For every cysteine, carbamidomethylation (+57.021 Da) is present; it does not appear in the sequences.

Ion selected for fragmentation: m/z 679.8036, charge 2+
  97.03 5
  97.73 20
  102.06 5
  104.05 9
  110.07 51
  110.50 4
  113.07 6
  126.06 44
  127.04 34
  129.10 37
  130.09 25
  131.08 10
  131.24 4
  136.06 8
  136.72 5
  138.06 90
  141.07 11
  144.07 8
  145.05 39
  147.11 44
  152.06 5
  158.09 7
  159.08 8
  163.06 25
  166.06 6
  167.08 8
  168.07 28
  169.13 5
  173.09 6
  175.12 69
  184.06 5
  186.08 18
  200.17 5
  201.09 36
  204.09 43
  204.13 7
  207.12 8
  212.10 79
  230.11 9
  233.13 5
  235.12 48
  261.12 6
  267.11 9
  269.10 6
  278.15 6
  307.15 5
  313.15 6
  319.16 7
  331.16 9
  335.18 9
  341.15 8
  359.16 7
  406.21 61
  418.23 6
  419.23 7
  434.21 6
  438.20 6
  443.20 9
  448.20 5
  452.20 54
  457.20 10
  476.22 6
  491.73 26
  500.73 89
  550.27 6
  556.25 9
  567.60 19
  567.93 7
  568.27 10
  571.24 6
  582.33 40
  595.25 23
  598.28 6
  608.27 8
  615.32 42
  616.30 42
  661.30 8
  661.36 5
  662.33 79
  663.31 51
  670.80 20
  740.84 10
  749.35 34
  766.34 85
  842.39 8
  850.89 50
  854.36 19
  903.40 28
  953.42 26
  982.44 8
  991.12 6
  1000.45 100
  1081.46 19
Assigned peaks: 147.11: y1 +K, 278.15: y2 +M, 335.18: y3 +G, 406.21: y4 +A, 608.27: y6 +SD, 766.34: y8 +SA, 903.40: y9 +H, 452.20: y9^2, 1000.45: y10 +P, 500.73: y10^2, 159.08: b2 +GT, 230.11: b3 +A, 359.16: b4 +E, 1081.46: b12, 129.10: y1-18, 130.09: y1-17, 261.12: y2-17, 661.30: y7-18, 443.20: y9-18^2, 982.44: y10-18, 491.73: y10-18^2, 556.25: y11-18^2, 141.07: b2-18, 212.10: b3-18, 341.15: b4-18, 438.20: b5-18, 131.08: a2, 331.16: a4, 670.80: prec-18^2, 173.09: internal TA, 201.09: internal AE, 207.12: internal PH-28, 235.12: internal PH, 595.25: internal PHSASD, 102.06: imm(E), 104.05: imm(M), 110.07: imm(H)
Best candidate: GTAEPHSASDAGMK 0.99
Chemical formula: C54H87N17O22S
Theoretical neutral mass: 1357.5932 Da
Error: -0.4 ppm
Explained intensity: 49%
Bond coverage: 10 of 13
Source protein: Lysophosphatidylserine lipase ABHD12 (Abhd12, Q99LR1)
Protein's organism: Mus musculus

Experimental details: The sample material stems from Mus musculus. The sample: material: whole brain; genotype: wild type (Grb2 fl/fl control). Cleaved with trypsin. Measured on Q Exactive Plus (HCD).